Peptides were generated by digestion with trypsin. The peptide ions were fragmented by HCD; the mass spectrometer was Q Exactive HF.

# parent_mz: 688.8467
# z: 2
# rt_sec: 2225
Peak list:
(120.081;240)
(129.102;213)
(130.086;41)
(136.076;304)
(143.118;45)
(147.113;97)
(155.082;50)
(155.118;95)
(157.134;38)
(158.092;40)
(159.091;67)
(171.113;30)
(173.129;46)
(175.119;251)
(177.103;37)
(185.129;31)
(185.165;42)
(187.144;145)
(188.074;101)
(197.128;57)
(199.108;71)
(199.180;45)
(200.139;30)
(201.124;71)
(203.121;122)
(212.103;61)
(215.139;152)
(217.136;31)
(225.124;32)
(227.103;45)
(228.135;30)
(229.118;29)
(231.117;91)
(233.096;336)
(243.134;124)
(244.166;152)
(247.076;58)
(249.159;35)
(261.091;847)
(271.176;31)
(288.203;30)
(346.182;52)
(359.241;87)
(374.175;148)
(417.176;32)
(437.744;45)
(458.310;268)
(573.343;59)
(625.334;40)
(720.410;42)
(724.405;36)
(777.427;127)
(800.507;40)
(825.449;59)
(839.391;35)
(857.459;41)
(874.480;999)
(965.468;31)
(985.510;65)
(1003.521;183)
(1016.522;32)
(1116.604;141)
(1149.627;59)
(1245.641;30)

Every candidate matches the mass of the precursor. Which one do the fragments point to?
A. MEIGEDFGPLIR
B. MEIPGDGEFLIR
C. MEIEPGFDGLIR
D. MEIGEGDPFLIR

The answer is MEIEPGFDGLIR, option C. For the b and y ions, the match counts are 7 for A, 7 for B, 12 for C and 7 for D.

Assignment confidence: 99%
Identified fragments:
| m/z | ion |
|---|---|
| 120.081 | imm F |
| 143.118 | internal GL-CO |
| 155.082 | internal PG |
| 158.092 | y1-NH3 |
| 171.113 | internal GL |
| 175.119 | y1 |
| 199.108 | internal EP-CO |
| 215.139 | internal EI-CO |
| 225.124 | internal EI-H2O |
| 227.103 | internal EP |
| 233.096 | a2 |
| 243.134 | internal EI |
| 261.091 | b2 |
| 271.176 | y2-NH3 |
| 288.203 | y2 |
| 346.182 | a3 |
| 374.175 | b3 |
| 417.176 | internal PGFD |
| 437.744 | y8 2+ |
| 458.310 | y4 |
| 720.410 | y6 |
| 777.427 | y7 |
| 857.459 | y8-NH3 |
| 874.480 | y8 |
| 985.510 | y9-H2O |
| 1003.521 | y9 |
| 1116.604 | y10 |
| 1245.641 | y11 |